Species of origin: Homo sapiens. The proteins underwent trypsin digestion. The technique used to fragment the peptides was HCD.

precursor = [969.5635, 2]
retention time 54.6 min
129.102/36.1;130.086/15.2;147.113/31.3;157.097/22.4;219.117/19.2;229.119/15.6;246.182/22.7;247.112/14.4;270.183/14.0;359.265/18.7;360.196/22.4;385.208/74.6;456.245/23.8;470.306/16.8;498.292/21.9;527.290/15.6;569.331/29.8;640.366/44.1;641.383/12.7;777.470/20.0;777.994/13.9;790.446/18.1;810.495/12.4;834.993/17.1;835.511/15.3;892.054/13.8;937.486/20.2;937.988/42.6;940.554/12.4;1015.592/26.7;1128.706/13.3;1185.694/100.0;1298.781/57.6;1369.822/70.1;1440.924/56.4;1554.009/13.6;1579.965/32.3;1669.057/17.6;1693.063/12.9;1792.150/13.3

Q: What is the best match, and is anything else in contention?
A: GVIDLAALGITGRQVDLVK, 90%

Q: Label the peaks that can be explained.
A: 129.102: a(2); 130.086: y(1)-NH3; 147.113: y(1); 157.097: b(2); 229.119: internal ID; 246.182: y(2); 270.183: b(3); 359.265: y(3); 385.208: b(4); 456.245: internal QVDL; 498.292: b(5); 569.331: b(6); 640.366: b(7); 641.383: y(12)-NH3++; 777.470: y(15)++; 790.446: b(16)++; 834.993: y(16)++; 1015.592: y(9); 1185.694: y(11); 1298.781: y(12); 1369.822: y(13)

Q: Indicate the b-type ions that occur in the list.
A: b2, b3, b4, b5, b6, b7 and b16.

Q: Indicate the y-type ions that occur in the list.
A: y1, y2, y3, y9, y11, y12, y13, y15 and y16.

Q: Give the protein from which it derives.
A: Phosphoinositide 3-kinase regulatory subunit 4 (PIK3R4, Q99570), residues 817 to 835.